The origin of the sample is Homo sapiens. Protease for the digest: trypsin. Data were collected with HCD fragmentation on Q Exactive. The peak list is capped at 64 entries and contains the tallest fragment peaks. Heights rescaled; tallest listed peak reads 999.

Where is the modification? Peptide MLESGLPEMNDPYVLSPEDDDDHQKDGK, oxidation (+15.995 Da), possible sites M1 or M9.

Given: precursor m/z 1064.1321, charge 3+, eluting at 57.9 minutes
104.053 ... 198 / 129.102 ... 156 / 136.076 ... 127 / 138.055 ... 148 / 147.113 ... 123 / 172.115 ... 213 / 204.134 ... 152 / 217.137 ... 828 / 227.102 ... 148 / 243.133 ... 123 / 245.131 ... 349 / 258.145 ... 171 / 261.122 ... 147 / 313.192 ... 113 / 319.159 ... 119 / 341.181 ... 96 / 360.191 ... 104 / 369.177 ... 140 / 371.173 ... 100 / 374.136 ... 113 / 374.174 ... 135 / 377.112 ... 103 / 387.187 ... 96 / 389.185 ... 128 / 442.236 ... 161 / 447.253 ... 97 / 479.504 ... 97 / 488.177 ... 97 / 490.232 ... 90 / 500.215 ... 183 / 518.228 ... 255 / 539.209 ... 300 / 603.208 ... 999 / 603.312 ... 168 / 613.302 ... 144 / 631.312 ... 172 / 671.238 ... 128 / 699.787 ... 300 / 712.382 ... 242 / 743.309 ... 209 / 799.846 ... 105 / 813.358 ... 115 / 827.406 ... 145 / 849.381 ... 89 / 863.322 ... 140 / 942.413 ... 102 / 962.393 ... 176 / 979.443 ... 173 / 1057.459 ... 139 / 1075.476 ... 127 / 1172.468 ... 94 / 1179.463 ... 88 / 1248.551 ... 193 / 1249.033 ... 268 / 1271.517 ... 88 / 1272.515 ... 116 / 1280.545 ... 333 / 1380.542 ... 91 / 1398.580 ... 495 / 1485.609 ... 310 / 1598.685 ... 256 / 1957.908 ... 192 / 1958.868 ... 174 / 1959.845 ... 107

The ion evidence from b2 at 245.131, b5 at 518.228 and y22++ at 1280.545 matches a modified M9 and not a modification on M1. The location is M9: MLESGLPEM(ox)NDPYVLSPEDDDDHQKDGK.

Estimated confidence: firm, 99%
Peaks accounted for:
  603.21 int PEM(ox)ND
  217.14 a2
  1398.58 y12
  245.13 b2
  1280.55 y22++
  1485.61 y13
  699.79 y12++
  1598.69 y14
  518.23 b5
  712.38 y6
  743.31 y13++
  104.05 Imm-M
  1248.55 y22-CH4SO++
  1957.91 y17
  500.22 b5-H2O
  979.44 y17++
  631.31 b6
  258.15 int SGL
  129.10 y1-H2O
  204.13 y2
  227.10 int PE
  261.12 int PY
  827.41 y7
  613.30 b6-H2O
  1057.46 y9
  374.17 b3
  136.08 Imm-Y
  243.13 int LE
  147.11 y1
  319.16 y3
  374.14 int PEM(ox)
  799.85 y14++
  360.19 int PYV
  377.11 int M(ox)ND
  942.41 y8
  447.25 y4
  387.19 int LESG
  1172.47 y10
  1380.54 y12-H2O
  490.23 a5
  849.38 y15++
  1271.52 y22-H2O++